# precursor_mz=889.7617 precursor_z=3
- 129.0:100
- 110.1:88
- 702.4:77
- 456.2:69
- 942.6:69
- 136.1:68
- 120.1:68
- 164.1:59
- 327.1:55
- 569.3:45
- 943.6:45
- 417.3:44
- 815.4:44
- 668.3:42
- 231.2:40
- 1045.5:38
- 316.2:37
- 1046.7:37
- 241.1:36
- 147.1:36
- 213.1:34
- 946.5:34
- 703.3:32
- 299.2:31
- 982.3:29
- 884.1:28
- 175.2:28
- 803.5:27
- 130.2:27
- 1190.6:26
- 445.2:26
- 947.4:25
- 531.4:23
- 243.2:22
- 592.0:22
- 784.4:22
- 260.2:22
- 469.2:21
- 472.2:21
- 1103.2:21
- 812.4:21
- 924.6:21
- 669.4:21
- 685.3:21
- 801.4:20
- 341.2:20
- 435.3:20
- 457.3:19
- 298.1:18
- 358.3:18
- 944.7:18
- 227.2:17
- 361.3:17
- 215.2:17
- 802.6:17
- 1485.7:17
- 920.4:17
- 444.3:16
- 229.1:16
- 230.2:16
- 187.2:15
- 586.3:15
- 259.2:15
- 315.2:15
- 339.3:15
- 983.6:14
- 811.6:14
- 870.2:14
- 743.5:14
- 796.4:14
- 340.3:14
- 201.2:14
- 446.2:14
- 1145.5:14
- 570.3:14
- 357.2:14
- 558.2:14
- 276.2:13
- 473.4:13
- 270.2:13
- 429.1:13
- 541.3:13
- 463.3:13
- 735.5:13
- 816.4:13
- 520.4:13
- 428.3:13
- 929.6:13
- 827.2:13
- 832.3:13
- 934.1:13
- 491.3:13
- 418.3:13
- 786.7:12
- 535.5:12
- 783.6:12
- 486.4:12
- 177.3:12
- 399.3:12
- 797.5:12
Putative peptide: [Delta:H(2)C(2)]-HYEIVFMVHPDQSEQVPGMIER
Match probability: 0.85
Modified residues: an acetaldehyde adduct on the N-terminus | Monoisotopic mass: 2666.2621 Da | Mass error: +0.4 ppm | Bond coverage: 14 of 21 | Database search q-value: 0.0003 | Precursor neutral mass: 2666.263 Da
Identified fragments:
175.2,y1
417.3,y3
702.4,y6
801.4,y7
929.6,y8
1145.5,y10
1485.7,y13
743.5,y13++
327.1,b2
456.2,b3
569.3,b4
668.3,b5
815.4,b6
946.5,b7
1045.5,b8
592.0,b9++
870.2,b14++
934.1,b15++
983.6,b16++
399.3,y3-H2O
685.3,y6-NH3
784.4,y7-NH3
796.4,b13-H2O++
299.2,a2
428.3,a3
541.3,a4
164.1,b1 or b2++
110.1,imm(H)
120.1,imm(F)
136.1,imm(Y)
418.3,y3 iso1
457.3,b3 iso1
570.3,b4 iso1
669.4,b5 iso1
703.3,y6 iso1
816.4,b6 iso1
947.4,b7 iso1

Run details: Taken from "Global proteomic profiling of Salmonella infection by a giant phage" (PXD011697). Species: Salmonella phage SPN3US. Sample conditions: material: cells; medium: M9CA medium with glucose. Digested with trypsin. The mass spectrometer was Orbitrap Fusion Lumos. The fragment scans are low resolution (about ±0.5 m/z).